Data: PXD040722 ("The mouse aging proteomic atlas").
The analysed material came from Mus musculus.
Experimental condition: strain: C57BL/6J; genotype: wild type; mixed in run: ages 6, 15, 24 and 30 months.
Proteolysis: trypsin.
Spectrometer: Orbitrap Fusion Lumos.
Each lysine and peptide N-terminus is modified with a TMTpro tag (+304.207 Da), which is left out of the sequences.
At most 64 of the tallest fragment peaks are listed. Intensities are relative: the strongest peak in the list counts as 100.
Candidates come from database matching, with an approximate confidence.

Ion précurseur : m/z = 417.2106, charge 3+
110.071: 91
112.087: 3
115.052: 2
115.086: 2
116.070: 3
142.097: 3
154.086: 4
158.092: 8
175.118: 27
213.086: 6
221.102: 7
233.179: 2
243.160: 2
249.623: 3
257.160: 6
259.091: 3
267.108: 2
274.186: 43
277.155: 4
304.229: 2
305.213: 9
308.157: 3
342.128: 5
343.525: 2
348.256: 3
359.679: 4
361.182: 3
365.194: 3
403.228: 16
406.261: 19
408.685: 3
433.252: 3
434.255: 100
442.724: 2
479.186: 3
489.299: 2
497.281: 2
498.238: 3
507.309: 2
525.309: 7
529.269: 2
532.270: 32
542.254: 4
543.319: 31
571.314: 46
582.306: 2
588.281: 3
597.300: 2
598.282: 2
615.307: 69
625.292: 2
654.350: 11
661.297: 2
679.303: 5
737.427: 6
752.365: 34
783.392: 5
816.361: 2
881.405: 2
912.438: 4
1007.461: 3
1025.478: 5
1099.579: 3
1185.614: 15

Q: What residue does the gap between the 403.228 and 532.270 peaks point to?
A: They sit 129.042 apart, and that matches glutamate (E) (residue mass 129.043).

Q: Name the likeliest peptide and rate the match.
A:
1) EHM[+15.9949]EEVR: secure

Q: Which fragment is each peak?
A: b1 at 434.255 | immonium H at 110.071 | y5-64 at 615.307 | b2 at 571.314 | y2 at 274.186 | y6-64 at 752.365 | y4 at 532.270 | a2 at 543.319 | y1 at 175.118 | a1 at 406.261 | y3 at 403.228 | b3-64 at 654.350 | whole tag at 305.213 | y1-17 at 158.092 | y2-17 at 257.160 | b4-64 at 783.392 | y5 at 679.303 | b3(2+) at 359.679 | b2-18(2+) at 277.155 | b5-64 at 912.438 | int. EE at 259.091 | y6(2+) at 408.685 | immonium R-17 at 112.087 | y5-18 at 661.297 | y6 at 816.361

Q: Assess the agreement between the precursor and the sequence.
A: The deviation from the calculated m/z of 417.2104 is +0.5 ppm.

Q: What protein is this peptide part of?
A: Apolipoprotein E (Apoe, P08226), residues 244 to 250.